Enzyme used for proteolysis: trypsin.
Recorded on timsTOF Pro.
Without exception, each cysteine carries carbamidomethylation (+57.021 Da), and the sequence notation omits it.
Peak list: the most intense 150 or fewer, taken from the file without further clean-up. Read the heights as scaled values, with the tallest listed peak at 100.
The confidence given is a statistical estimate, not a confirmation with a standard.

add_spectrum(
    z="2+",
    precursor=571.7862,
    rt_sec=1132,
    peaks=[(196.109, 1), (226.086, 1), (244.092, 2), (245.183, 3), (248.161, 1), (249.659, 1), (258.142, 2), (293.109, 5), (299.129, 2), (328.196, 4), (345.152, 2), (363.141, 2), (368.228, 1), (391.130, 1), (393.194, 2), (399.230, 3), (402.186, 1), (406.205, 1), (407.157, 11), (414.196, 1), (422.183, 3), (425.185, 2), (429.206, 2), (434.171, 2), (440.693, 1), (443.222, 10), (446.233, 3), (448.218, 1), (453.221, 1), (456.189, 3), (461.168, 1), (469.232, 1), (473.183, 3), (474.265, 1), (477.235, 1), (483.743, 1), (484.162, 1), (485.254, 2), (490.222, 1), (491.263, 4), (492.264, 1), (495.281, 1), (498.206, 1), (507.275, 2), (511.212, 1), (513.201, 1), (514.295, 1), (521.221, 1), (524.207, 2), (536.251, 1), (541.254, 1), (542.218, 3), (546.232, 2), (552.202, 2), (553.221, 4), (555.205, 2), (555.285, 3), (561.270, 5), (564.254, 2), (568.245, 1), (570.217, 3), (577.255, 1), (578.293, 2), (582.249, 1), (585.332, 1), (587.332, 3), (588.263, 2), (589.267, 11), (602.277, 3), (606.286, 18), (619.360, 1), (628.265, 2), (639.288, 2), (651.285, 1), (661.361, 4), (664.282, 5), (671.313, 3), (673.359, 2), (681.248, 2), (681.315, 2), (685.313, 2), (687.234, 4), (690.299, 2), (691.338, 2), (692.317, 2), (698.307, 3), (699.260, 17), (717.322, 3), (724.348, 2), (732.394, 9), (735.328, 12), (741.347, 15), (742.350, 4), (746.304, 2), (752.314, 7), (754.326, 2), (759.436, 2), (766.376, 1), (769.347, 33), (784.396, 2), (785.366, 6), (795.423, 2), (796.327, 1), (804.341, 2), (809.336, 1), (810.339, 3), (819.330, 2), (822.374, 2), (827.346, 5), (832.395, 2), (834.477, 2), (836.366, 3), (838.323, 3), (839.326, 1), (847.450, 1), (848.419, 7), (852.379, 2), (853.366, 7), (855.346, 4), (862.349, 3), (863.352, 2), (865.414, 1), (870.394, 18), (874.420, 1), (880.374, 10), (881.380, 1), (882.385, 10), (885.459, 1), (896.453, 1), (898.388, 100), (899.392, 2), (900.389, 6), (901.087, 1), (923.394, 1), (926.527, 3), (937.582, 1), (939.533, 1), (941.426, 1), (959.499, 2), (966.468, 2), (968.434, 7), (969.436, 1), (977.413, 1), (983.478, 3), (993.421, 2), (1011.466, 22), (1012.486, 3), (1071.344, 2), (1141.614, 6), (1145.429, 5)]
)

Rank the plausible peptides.
1) AKQDYYEIL, 0.99

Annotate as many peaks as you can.
int(QD) (244.092), y2 (245.183), int(YE) (293.109), b3 (328.196), b7-18^2 (440.693), b4 (443.222), int(QDYY) (570.217), a5 (578.293), b5 (606.286), a6 (741.347), a6 M+1 (742.350), b6-17 (752.314), b6 (769.347), a7 (870.394), b7-18 (880.374), b7-18 M+1 (881.380), b7 (898.388), b7 M+1 (899.392), a8 (983.478), b8 (1011.466)